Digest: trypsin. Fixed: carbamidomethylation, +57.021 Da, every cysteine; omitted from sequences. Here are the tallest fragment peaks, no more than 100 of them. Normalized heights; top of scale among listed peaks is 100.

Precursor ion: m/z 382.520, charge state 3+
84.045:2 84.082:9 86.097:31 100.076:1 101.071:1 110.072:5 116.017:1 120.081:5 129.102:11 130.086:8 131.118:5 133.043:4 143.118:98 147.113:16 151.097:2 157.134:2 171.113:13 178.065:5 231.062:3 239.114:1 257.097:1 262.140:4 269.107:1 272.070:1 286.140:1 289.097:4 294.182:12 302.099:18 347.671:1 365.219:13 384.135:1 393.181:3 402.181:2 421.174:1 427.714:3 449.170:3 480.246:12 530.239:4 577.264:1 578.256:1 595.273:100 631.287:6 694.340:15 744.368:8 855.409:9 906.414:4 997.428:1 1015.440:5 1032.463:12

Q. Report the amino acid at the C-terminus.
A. It is lysine (K).

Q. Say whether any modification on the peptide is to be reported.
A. Modifications to report: none.

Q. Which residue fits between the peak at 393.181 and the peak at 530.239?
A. It works out to 137.058, which fits histidine (H) (residue mass 137.059).

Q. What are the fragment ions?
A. 84.045 immonium Q-NH3, 84.082 immonium K-NH3, 86.097 immonium L/I, 101.071 immonium Q, 110.072 immonium H, 129.102 y1-H2O, 130.086 y1-NH3, 133.043 immonium C(cam), 147.113 y1, 262.140 y2, 384.135 HMD internal, 393.181 y3, 402.181 b3, 427.714 y7-H2O(2+), 530.239 y4, 631.287 y5, 744.368 y6, 855.409 y7-NH3, 1015.440 y8-NH3, 1032.463 y8

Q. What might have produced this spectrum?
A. LCQLTHMDK
Chance of being right: 99%
Probably mixed in: AVDDAFK (2+), giving 171.113 b2, 286.140 b3, 294.182 y2, 365.219 y3, 480.246 y4, 595.273 y5, 694.340 y6